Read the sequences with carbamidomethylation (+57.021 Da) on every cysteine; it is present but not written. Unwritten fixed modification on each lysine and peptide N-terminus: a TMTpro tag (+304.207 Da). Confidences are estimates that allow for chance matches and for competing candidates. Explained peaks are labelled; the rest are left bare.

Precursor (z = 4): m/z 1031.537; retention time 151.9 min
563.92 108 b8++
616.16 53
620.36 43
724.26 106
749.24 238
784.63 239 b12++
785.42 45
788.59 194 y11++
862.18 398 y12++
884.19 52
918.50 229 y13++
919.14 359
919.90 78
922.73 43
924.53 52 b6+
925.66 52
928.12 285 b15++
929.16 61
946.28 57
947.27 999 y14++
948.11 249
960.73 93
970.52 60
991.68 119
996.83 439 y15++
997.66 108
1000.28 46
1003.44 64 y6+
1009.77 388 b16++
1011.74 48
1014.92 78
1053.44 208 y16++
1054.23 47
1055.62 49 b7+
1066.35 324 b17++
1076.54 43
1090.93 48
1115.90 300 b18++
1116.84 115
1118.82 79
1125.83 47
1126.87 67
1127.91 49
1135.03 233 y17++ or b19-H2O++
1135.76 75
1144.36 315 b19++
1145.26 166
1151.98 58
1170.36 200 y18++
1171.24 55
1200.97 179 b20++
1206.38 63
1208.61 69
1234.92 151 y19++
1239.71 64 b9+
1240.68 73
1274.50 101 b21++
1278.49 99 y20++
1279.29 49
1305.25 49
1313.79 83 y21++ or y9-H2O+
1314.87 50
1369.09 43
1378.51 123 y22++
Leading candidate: FQSSAVMALQEASEAYLVGLFEDTNLCAIHAK picked at isotope +1 25%; FQSSAVMALQEASEAYLVGLFEDTN(deam)LCAIHAK 20%; FQSSAVMALQ(deam)EASEAYLVGLFEDTNLCAIHAK 20%; none of these 35%

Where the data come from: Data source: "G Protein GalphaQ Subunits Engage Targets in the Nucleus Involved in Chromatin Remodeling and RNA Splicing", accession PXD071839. Sample: Homo sapiens. Conditions of this sample: strain: HEK293A; material: cells; extract: streptavidin pulldown of biotinylated proteins; multiplexed conditions: Galphaq(Q209L)-TurboID, Galphaq(wild type)-TurboID, TurboID-CaaX control. Enzyme used for proteolysis: trypsin. These are CID spectra acquired on Orbitrap Fusion. Expect fragment mass errors of up to 0.5 m/z.